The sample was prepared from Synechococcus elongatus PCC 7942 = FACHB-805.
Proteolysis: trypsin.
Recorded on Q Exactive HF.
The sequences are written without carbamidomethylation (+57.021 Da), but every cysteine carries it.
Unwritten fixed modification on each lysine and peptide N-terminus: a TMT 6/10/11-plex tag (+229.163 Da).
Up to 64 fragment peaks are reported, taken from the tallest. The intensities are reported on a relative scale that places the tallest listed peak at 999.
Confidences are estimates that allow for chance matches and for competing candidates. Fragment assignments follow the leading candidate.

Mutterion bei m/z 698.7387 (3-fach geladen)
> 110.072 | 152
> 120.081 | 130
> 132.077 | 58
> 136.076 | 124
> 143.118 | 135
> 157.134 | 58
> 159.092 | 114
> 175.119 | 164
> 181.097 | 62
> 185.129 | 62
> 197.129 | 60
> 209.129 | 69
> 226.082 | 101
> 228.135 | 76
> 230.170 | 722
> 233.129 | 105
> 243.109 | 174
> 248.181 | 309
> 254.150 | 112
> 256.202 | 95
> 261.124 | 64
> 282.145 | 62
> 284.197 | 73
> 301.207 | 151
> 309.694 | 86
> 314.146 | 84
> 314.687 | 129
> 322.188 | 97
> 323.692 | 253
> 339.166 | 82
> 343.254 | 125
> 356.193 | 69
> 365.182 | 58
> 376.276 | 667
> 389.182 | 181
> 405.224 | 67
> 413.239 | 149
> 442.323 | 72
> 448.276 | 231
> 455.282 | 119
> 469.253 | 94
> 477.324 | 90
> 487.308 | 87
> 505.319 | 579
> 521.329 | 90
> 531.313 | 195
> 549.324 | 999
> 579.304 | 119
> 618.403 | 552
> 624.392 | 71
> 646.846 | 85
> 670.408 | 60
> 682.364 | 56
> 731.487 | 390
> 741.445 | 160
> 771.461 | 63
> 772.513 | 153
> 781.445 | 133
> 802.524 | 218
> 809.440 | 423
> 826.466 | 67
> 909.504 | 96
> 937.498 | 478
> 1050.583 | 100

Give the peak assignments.
120.081 [imm(F)], 136.076 [imm(Y)], 157.134 [internal-AL-CO], 185.129 [internal-AL], 228.135 [internal-LN], 230.170 [cleaved tag], 233.129 [internal-PY-CO], 243.109 [internal-NQ], 261.124 [internal-PY], 301.207 [b1], 314.146 [internal-NQA], 356.193 [internal-QLN], 376.276 [y1], 389.182 [internal-PYQ], 448.276 [b2], 487.308 [y2-H2O], 505.319 [y2], 521.329 [a3], 531.313 [b3-H2O], 549.324 [b3], 618.403 [y3], 731.487 [y4], 781.445 [a5], 802.524 [y5], 809.440 [b5], 909.504 [a6], 937.498 [b6], 1050.583 [b7]

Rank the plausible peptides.
AFTPYQLNQALLEK (99%)

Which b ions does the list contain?
b1, b2, b3, b5, b6 and b7.